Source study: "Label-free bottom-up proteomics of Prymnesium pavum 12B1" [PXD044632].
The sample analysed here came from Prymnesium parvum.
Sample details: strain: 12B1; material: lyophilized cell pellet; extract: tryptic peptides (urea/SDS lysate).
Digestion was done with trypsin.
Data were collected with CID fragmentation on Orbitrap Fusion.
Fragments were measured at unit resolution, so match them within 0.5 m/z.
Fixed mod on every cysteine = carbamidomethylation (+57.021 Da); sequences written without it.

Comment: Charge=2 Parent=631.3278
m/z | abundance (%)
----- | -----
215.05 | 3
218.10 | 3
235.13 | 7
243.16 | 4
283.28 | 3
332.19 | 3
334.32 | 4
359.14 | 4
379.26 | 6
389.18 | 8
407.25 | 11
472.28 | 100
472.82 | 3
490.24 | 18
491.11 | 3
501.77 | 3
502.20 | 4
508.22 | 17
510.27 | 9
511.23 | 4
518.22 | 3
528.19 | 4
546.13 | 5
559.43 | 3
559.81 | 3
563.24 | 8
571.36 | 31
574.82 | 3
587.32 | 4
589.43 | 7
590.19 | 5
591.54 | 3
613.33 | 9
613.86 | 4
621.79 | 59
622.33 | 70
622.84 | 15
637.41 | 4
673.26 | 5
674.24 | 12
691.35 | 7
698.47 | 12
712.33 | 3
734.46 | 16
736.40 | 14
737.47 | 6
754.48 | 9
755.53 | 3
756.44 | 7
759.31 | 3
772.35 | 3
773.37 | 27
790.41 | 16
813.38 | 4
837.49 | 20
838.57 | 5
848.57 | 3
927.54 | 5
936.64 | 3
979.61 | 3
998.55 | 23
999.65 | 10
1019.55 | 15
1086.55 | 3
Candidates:
  LENGNYVPSLR - 99%
Mods: none; Elemental formula: C55H88N16O18; Calculated mass: 1260.6463 Da; Mass error: -4.1 ppm; Precursor neutral mass: 1260.641 Da
Fragment matches:
243.16	b(2)
472.28	y(4)
510.27	b(5)-H2O or y(9)²⁺
528.19	b(5)
571.36	y(5)
574.82	y(10)²⁺
622.33	parent-H2O²⁺
673.26	b(6)-H2O
674.24	b(6)-NH3
691.35	b(6)
734.46	y(6)
772.35	b(7)-H2O
773.37	b(7)-NH3
790.41	b(7)
848.57	y(7)
1019.55	y(9)